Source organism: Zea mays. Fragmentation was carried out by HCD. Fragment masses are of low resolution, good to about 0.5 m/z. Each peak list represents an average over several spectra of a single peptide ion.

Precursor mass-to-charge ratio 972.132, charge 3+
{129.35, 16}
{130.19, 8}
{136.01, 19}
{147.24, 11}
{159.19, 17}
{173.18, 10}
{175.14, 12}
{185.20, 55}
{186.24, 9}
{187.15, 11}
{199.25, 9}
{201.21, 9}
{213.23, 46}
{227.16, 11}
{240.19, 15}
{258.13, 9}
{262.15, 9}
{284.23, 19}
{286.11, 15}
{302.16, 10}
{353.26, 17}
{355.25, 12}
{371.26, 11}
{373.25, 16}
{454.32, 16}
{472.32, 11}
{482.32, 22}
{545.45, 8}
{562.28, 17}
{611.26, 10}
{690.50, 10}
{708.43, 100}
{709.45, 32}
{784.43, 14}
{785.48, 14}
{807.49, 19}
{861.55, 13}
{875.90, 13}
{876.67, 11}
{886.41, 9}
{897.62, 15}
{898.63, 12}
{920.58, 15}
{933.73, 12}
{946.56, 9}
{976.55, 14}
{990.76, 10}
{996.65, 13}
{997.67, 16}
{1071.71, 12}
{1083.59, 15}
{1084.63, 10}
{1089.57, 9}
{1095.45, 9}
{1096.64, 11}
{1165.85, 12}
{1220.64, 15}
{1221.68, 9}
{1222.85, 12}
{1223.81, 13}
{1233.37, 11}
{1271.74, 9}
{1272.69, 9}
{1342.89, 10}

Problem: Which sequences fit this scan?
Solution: LVASVDSTYLDMGDNIHYLVPEGYDK
Confidence: 99%
Alternatives: n/a

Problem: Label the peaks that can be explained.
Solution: 136.01 -> imm Y, 147.24 -> y1, 185.20 -> a2, 213.23 -> b2, 262.15 -> y2, 284.23 -> b3, 353.26 -> b4-18, 371.26 -> b4, 482.32 -> y4, 611.26 -> y5, 708.43 -> y6, 709.45 -> y6 iso1, 807.49 -> y7, 875.90 -> y15^2, 920.58 -> y8, 933.73 -> y16^2, 1071.71 -> y18^2, 1083.59 -> y9, 1084.63 -> y9 iso1, 1165.85 -> y20^2, 1220.64 -> y10, 1221.68 -> y10 iso1